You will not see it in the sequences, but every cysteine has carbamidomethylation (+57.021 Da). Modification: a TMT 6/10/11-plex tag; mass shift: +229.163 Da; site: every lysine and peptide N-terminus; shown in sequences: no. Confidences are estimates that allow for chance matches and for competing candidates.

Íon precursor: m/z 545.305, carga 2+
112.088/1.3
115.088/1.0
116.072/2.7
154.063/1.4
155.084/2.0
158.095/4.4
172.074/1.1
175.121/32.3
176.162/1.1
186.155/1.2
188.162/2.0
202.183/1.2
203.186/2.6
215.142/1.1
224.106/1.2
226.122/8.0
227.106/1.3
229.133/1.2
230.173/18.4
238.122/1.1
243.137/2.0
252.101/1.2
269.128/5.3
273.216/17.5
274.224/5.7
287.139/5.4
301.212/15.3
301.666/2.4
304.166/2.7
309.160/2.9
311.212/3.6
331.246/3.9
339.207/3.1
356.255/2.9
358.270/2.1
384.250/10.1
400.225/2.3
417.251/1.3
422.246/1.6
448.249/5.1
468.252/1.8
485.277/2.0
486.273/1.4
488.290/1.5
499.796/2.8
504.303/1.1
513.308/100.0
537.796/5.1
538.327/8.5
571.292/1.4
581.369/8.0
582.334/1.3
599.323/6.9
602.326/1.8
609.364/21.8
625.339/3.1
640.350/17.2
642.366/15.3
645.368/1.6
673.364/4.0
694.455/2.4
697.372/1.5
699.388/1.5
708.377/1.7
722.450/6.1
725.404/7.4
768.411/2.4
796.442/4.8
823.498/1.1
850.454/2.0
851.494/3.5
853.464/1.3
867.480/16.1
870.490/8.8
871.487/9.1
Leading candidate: AM(+15.99)PGAIER
Probability: 99%
Other contenders: none
Molecular formula: C43[13C]4H81N12[15N]O14S
Intensity explained: 66%
Order taken from the database: P3-G4
Fragment ions: 112.088 = immonium R-NH3; 158.095 = y1-NH3; 175.121 = y1; 226.122 = PGA internal; 230.173 = whole tag; 273.216 = a1; 287.139 = y2-NH3; 301.212 = b1; 304.166 = y2; 339.207 = PGAI internal; 384.250 = b2-CH4SO; 400.225 = y3-NH3; 417.251 = y3; 448.249 = b2; 468.252 = PGAIE internal; 488.290 = y4; 513.308 = precursor-CH4SO++; 538.327 = b4-CH4SO; 602.326 = b4; 609.364 = b5-CH4SO; 625.339 = y6-NH3; 642.366 = y6; 645.368 = a5; 673.364 = b5; 722.450 = b6-CH4SO; 725.404 = y7-CH4SO; 851.494 = b7-CH4SO

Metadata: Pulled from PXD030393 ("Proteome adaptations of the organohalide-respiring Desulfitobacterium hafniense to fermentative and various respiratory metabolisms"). Species of origin: Desulfitobacterium hafniense DCB-2. Sample details: strain: DCB-2; material: cells; extract: OFF-Gel peptide fraction; fraction: 07. The peptides result from digestion with trypsin. Measured on Orbitrap Fusion Lumos (HCD).